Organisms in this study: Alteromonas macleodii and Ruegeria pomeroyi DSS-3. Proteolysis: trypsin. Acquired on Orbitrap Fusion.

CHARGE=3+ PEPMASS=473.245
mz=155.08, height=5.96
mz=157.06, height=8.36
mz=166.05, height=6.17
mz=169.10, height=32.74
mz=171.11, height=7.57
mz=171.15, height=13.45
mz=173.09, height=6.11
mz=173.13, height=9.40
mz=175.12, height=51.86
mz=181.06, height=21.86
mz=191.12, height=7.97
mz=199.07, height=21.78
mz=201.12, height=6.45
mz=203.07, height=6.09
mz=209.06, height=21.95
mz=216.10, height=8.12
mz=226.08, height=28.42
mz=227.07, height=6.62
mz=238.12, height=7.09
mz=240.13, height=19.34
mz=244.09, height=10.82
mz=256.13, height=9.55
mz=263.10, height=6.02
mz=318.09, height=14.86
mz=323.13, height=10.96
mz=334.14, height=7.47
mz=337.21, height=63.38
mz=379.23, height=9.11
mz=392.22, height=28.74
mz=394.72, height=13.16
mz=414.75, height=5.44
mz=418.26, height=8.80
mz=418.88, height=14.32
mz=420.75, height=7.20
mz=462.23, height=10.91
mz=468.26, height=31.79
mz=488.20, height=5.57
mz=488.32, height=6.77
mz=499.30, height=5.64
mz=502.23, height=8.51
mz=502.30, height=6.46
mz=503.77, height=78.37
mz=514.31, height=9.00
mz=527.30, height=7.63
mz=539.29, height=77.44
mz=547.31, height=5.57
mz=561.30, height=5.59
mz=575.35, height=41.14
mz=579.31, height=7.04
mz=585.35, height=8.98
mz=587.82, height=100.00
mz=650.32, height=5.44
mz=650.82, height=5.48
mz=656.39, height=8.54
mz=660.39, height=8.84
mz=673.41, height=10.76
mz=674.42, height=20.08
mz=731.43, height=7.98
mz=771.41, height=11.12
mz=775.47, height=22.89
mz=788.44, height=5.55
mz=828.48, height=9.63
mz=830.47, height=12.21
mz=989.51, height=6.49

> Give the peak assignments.
175.12  y1
673.41  y6
337.21  y6^2
788.44  y7
394.72  y7^2
468.26  y8^2
503.77  y9^2
539.29  y10^2
587.82  y11^2
392.22  y11^3
244.09  b2
514.31  y4-NH3
585.35  y5-NH3
656.39  y6-NH3
771.41  y7-NH3
989.51  y9-NH3
579.31  y11-NH3^2
226.08  b2-H2O
227.07  b2-NH3
323.13  b3-H2O
216.10  a2
169.10  PA internal
173.13  LS-CO internal
201.12  LS internal
240.13  PAA internal
263.10  FD internal
334.14  AFD internal
502.23  PAAFD internal

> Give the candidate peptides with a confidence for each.
ENPAAFDAALSRR
Assignment confidence: 99%